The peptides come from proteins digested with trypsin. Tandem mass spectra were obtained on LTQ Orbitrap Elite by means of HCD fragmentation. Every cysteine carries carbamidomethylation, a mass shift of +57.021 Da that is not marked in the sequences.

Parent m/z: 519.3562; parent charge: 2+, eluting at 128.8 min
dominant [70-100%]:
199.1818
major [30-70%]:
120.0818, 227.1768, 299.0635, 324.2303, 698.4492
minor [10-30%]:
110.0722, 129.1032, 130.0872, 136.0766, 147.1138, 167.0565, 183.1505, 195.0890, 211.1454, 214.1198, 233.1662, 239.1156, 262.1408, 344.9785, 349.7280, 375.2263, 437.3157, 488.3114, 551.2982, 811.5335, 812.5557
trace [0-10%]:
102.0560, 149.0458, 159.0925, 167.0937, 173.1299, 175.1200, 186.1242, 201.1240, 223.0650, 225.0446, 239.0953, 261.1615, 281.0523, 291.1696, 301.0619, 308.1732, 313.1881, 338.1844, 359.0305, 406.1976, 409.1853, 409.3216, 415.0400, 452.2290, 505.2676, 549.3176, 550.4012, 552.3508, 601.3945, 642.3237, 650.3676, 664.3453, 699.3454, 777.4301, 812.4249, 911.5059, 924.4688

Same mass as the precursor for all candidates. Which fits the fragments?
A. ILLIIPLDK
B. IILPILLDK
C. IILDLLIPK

IILPILLDK, option B. Matched ions (b and y): 7 for A, 11 for B and 5 for C.

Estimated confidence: 0.99
Identified fragments: 129.1032 -> y1-H2O, 130.0872 -> y1-NH3, 147.1138 -> y1, 199.1818 -> a2, 227.1768 -> b2, 262.1408 -> y2, 324.2303 -> ILP internal, 349.7280 -> y6++, 375.2263 -> y3, 409.3216 -> a4, 437.3157 -> b4, 488.3114 -> y4, 550.4012 -> b5, 601.3945 -> y5, 698.4492 -> y6, 811.5335 -> y7